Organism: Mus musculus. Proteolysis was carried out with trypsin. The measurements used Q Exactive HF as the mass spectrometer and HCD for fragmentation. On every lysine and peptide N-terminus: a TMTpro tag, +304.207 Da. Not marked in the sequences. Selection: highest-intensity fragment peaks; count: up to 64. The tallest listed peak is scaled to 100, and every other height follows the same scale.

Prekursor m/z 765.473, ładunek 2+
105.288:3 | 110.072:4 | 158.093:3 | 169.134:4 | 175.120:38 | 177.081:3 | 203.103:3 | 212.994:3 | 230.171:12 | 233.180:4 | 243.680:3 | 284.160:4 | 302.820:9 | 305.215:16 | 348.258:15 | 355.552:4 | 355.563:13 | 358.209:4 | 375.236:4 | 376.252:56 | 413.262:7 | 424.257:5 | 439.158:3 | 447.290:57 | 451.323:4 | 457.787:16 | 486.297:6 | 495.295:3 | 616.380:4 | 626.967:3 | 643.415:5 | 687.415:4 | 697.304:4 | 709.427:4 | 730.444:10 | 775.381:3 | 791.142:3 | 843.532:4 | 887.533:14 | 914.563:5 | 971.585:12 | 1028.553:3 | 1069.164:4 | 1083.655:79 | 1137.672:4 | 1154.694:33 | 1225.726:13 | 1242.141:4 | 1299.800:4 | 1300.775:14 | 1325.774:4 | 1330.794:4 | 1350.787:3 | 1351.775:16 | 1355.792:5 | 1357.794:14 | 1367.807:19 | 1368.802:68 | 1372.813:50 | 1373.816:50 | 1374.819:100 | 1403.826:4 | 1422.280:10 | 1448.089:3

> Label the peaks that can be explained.
158.093,y1-NH3
175.120,y1
284.160,internal PVS
305.215,tag ion
348.258,a1
358.209,y3-NH3
375.236,y3
376.252,b1
447.290,b2
616.380,y6
643.415,b4
687.415,y7
730.444,b5
843.532,b6
887.533,y9
914.563,b7
971.585,b8
1083.655,y11
1154.694,y12

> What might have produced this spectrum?
AAPVSLAGLATVR
ID confidence: 99%

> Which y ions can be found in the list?
y1, y3, y6, y7, y9, y11 and y12.

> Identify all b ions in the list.
b1, b2, b4, b5, b6, b7 and b8.

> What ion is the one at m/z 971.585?
The peak at m/z 971.585 belongs to b8, i.e. the first 8 residues (AAPVSLAG), charge 1+.